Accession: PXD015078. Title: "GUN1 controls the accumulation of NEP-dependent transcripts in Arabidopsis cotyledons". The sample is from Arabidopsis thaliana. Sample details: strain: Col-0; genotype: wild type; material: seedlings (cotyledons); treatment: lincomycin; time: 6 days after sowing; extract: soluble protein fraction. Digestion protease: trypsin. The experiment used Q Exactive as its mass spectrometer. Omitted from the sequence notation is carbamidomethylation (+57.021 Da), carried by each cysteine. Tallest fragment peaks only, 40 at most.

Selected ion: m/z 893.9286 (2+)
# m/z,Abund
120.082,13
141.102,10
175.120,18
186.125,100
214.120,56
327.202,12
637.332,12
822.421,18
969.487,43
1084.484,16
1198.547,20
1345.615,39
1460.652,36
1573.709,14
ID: NVLDFNDFNASFLDR
Est. probability: 99%
Chemical formula: C80H115N21O26
Calculated monoisotopic mass: 1785.8322 Da
Error: +5.8 ppm
Matched intensity: 94%
Backbone bonds with an ion: 8 of 14
Measured neutral mass: 1785.843 Da
Residues whose order the peaks leave open: N1-V2, N6-D7, N9-A10, S11-D14
Peaks accounted for:
175.120,y1
637.332,y5
822.421,y7
969.487,y8
1198.547,y10
1345.615,y11
1460.652,y12
1573.709,y13
214.120,b2
327.202,b3
186.125,a2
120.082,immonium F